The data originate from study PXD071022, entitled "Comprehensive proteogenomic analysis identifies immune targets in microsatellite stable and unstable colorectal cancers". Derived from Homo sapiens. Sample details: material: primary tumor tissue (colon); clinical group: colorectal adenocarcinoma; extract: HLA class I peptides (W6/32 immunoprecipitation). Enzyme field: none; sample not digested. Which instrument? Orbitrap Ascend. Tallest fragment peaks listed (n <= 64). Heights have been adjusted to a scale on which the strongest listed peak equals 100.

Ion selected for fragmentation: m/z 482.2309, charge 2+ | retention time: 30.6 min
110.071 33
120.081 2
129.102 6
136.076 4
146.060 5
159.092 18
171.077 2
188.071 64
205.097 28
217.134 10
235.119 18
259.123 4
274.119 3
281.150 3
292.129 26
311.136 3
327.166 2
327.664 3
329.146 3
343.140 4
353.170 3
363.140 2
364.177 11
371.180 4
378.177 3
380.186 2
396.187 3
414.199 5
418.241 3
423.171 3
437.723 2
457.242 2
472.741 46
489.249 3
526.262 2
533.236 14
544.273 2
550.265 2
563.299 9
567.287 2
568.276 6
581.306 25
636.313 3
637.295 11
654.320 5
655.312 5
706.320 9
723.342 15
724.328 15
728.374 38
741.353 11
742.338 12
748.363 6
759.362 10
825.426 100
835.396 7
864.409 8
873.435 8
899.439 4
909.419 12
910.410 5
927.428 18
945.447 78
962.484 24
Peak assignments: 159.092 immonium W, 205.097 y1, 274.119 y2-H2O, 292.129 y2, 327.166 b3-NH3, 327.664 b7-H2O++, 329.146 int SPGS, 371.180 b8-H2O++, 380.186 b8++, 414.199 b4-NH3, 533.236 y5, 567.287 b6-H2O, 568.276 b6-NH3, 654.320 b7-H2O, 655.312 b7-NH3, 741.353 b8-H2O, 742.338 b8-NH3, 748.363 y7, 759.362 b8, 835.396 y8
Top candidate: QSKSPGSSW [0.99]
Elemental formula: C41H62N12O15 | Calculated mass: 962.4458 Da | Bonds covered: 5 of 8 | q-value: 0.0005 | Protein match: Protein PRRC2B (PRRC2B, Q5JSZ5) | Location: 1228-1236 | Neutral mass: 962.447 Da